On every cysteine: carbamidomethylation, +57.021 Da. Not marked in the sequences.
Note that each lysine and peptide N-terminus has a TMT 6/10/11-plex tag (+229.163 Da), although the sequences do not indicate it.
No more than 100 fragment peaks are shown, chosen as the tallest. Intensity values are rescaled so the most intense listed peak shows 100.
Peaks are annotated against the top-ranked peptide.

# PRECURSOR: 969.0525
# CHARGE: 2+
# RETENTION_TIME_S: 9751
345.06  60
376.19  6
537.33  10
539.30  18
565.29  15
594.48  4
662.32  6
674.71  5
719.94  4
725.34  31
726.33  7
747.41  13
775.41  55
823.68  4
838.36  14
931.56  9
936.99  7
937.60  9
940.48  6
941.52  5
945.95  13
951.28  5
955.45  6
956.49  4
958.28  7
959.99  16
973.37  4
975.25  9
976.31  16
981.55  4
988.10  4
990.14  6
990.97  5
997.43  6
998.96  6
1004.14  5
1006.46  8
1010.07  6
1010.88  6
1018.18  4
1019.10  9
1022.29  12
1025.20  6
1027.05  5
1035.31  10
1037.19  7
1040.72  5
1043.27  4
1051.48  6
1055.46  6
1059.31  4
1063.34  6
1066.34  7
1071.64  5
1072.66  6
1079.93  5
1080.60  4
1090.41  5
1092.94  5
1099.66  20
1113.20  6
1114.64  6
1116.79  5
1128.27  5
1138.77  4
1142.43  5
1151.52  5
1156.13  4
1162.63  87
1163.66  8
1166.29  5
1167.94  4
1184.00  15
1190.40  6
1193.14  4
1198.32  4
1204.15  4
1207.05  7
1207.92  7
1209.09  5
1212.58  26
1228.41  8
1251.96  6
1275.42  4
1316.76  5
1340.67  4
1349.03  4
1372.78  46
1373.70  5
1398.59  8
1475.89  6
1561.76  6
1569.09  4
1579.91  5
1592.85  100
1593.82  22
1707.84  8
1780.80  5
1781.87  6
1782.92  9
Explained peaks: b1 (345.06); y1 (376.19); a3 (537.33); y2 (539.30); b3 (565.29); b4 (662.32); y3 (725.34); y3 13C (726.33); a5 (747.41); b5 (775.41); y4 (838.36); y5 (937.60); p-18^2 (959.99); b8 (1099.66); y7 (1162.63); y7 13C (1163.66); b9 (1212.58); y9 (1372.78); y9 13C (1373.70); b11 (1561.76); y11 (1592.85); y11 13C (1593.82)
Match: N(+0.98)GYPIPQVIWYK
Estimated confidence: 0.98
PTMs: deamidation on N1 | Formula: C89[13C]8H143N17[15N]2O22 | Monoisotopic mass: 1936.0864 Da | Intensity explained: 55% | Bonds covered: 9 of 11 | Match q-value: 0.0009 | Protein's organism: Homo sapiens | Measured neutral mass: 1936.090 Da

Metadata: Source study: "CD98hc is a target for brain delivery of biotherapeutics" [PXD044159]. The biological source of the sample is Homo sapiens. The study engineers an Fc-based transport vehicle binding CD98hc (SLC3A2) to carry antibodies across the blood-brain barrier, and characterises its kinetics and biodistribution in knock-in mice and cynomolgus monkeys. These runs are TMT-multiplexed proteomics of isolated brain vessels (capillaries), likely used to profile membrane transporter targets such as CD98hc at the blood-brain barrier. The runs are two TMT sets, each split into 8 high-pH fractions. Digestion was done with trypsin. Fragment spectra were generated by CID and measured on Orbitrap Fusion. The fragment scans are low resolution (about ±0.5 m/z).